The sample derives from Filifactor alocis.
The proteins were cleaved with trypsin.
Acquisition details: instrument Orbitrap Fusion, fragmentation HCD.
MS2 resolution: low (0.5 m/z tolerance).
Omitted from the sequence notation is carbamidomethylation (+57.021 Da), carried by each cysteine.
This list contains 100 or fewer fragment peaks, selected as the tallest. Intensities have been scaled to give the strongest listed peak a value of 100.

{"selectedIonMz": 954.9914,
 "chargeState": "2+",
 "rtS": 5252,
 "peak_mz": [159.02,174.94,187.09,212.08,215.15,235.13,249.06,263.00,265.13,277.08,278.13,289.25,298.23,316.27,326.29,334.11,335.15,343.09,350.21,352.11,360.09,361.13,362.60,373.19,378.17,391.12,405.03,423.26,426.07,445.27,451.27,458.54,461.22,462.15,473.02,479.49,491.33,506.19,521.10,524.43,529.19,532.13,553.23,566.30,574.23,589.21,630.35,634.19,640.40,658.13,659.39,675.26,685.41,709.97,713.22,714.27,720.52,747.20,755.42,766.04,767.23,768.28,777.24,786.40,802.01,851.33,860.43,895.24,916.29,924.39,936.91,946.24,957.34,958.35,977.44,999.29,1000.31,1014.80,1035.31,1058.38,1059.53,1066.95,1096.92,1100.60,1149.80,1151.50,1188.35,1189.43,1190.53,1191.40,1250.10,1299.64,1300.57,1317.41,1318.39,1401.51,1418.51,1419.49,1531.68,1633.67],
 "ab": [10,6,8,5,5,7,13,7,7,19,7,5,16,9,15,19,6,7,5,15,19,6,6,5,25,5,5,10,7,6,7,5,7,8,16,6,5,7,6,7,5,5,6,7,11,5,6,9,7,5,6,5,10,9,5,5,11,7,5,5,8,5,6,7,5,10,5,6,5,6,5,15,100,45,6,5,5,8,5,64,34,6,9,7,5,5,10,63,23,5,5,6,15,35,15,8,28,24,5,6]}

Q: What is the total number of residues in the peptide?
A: 16 residues long.

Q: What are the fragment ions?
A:
174.94 y1
249.06 a2
277.08 b2
350.21 a3
360.09 b3-H2O
361.13 b3-H2O M+1
378.17 b3
391.12 y3
473.02 b4-H2O
506.19 y4
574.23 b5-H2O
634.19 y5
709.97 y12 2+
747.20 y6
851.33 b7
860.43 y7
924.39 a8
957.34 y8
958.35 y8 M+1
1058.38 y9
1059.53 y9 M+1
1189.43 y10
1190.53 y10 M+1
1300.57 y11-NH3
1317.41 y11
1318.39 y11 M+1
1401.51 y12-NH3
1418.51 y12
1419.49 y12 M+1
1531.68 y13

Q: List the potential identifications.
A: IYTLTQMTPLLQDTDR
Reliability: very high, 99%

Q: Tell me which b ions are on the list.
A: b2, b3 and b7.